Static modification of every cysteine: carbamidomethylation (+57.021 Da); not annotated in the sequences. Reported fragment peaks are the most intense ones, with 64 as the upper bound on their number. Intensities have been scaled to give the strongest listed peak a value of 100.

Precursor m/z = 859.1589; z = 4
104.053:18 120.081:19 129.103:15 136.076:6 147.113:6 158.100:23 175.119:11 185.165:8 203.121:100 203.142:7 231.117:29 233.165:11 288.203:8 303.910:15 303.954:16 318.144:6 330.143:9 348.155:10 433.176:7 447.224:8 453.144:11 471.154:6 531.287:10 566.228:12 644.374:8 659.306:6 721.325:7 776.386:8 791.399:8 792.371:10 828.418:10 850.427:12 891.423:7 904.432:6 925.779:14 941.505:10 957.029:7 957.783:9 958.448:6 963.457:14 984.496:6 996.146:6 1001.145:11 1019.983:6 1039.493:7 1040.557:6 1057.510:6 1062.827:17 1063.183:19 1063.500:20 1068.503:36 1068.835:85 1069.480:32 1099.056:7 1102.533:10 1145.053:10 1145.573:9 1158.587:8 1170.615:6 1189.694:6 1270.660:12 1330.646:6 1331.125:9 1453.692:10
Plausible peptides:
1) MVSDINNGWQHLEQAEKGYEEW(diox)LLNEIR - 0.80
2) other - 0.20
Measured neutral mass: 3432.606 Da
Peak identities:
104.053 18 Imm-M
120.081 19 none
129.103 15 none
136.076 6 Imm-Y
147.113 6 none
158.100 23 none
175.119 11 y(1)
185.165 8 none
203.121 100 a(2)
203.142 7 none
231.117 29 b(2)
233.165 11 none
288.203 8 y(2)
303.910 15 none
303.954 16 none
318.144 6 b(3)
330.143 9 none
348.155 10 none
433.176 7 b(4)
447.224 8 none
453.144 11 none
471.154 6 none
531.287 10 y(4)
566.228 12 none
644.374 8 y(5)
659.306 6 none
721.325 7 none
776.386 8 none
791.399 8 y(12)^2
792.371 10 none
828.418 10 none
850.427 12 none
891.423 7 y(14)^2
904.432 6 none
925.779 14 none
941.505 10 none
957.029 7 none
957.783 9 none
958.448 6 none
963.457 14 y(23)^3
984.496 6 none
996.146 6 none
1001.145 11 y(24)^3
1019.983 6 y(16)^2
1039.493 7 y(25)^3
1040.557 6 none
1057.510 6 none
1062.827 17 none
1063.183 19 none
1063.500 20 none
1068.503 36 y(26)^3
1068.835 85 y(26)^3 isotope
1069.480 32 none
1099.056 7 none
1102.533 10 none
1145.053 10 y(18)^2
1145.573 9 none
1158.587 8 none
1170.615 6 none
1189.694 6 none
1270.660 12 none
1330.646 6 y(21)^2
1331.125 9 none
1453.692 10 y(11)

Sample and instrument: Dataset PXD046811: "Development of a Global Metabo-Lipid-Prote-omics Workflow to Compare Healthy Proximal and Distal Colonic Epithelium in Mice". Organism: Mus musculus. Conditions of this sample: genotype: wild type; health: healthy. Digest: trypsin. Setup: Q Exactive HF-X, HCD.